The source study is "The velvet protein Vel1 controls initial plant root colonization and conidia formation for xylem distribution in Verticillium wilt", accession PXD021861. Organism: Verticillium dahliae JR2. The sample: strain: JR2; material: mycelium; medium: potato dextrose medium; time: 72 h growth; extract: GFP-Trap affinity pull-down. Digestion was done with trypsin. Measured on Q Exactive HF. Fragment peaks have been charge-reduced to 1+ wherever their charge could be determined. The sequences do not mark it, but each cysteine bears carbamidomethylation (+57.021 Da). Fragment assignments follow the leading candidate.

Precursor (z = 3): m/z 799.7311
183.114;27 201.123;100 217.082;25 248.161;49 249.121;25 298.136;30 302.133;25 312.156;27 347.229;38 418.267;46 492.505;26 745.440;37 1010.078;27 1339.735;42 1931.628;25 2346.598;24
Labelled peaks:
201.123  a2
217.082  int DT
248.161  y2
298.136  b3-H2O
302.133  int SVD
347.229  y3
418.267  y4
745.440  y7
Best candidate: EVSVDTIFEQDEM[+15.9949]IDVIAVTK
ID confidence: uncertain, 60%
Neutral mass: 2396.171 Da